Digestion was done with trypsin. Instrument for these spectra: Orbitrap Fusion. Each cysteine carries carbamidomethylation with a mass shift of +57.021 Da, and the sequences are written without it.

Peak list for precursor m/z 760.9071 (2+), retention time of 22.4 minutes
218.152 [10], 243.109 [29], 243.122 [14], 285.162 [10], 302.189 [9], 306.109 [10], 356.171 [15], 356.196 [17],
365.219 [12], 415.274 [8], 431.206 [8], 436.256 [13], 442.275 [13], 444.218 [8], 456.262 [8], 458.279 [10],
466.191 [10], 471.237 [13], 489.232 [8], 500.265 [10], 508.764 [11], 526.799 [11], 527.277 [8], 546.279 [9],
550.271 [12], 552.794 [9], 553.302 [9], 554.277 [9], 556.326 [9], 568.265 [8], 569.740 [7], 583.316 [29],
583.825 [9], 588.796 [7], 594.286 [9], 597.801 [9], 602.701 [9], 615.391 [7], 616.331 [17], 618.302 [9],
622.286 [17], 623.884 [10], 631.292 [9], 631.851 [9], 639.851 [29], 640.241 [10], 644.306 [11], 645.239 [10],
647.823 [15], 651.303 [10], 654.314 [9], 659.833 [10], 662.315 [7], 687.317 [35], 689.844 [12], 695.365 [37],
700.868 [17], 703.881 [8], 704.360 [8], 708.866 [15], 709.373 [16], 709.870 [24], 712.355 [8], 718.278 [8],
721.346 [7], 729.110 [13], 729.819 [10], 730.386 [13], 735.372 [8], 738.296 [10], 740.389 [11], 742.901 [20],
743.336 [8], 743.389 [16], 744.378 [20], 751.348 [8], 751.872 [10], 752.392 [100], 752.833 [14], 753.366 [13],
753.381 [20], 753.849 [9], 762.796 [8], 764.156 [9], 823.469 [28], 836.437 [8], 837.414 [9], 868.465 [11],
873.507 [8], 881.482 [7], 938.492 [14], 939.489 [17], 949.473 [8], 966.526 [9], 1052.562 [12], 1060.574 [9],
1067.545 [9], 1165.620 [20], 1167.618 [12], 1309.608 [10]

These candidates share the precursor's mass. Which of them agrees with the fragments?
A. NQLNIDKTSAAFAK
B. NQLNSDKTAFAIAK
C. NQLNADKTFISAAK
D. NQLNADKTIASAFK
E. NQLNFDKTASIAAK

NQLNIDKTSAAFAK (A).

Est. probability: 99%
Annotated peaks: 218.15 [y2], 243.11 [b2], 356.20 [b3], 365.22 [y3], 436.26 [y4], 583.32 [b5], 639.85 [y12²⁺], 695.37 [y7], 703.88 [y13²⁺], 752.39 [parent-NH3²⁺], 823.47 [y8], 938.49 [y9], 1067.55 [b10-H2O], 1165.62 [y11]